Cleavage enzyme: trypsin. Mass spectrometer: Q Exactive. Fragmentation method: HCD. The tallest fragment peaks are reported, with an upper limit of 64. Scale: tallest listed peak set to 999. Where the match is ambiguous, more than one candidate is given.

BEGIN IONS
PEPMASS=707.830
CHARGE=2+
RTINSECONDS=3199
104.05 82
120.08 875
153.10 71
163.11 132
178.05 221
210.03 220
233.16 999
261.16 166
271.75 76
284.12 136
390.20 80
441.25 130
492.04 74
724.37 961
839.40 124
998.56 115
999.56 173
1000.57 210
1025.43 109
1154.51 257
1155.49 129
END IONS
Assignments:
120.08: immonium F
233.16: a2
261.16: b2
284.12: internal PGE
390.20: b3
441.25: y3
724.37: y6
839.40: y7
1154.51: y10
Peptide: FIEADDPGEFFK
ID confidence: 90%
Modifications: none
Elemental formula: C67H91N13O21
Calculated monoisotopic mass: 1413.6452 Da
Explained intensity: 70%
Backbone bonds with an ion: 5 of 11
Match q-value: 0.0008
Observed mass: 1413.645 Da
Stretches of unproven order: F1-I2, A4-D5, P7-E9, F10-K12